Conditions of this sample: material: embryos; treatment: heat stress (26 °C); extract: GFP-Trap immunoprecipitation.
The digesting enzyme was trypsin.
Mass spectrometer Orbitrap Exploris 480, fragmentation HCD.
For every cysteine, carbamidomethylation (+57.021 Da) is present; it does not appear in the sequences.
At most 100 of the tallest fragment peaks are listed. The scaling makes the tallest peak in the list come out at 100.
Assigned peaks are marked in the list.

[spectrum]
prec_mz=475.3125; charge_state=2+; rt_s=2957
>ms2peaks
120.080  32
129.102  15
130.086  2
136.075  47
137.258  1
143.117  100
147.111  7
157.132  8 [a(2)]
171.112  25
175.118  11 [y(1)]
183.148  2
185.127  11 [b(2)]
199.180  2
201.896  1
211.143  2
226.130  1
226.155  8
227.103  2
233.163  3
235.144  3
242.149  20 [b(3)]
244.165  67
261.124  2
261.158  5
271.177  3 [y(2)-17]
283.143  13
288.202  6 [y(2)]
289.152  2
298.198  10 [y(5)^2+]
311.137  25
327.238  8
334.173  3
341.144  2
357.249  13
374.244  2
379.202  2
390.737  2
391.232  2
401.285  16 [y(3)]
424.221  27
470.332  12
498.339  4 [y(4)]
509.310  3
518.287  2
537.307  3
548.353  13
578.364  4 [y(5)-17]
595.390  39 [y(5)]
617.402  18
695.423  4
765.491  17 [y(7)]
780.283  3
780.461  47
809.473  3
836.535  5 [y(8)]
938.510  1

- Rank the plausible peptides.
  LAGLPPILR [99%]

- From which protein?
  tRNA endonuclease vms-1 (vms-1, P34511), residues 575 to 583.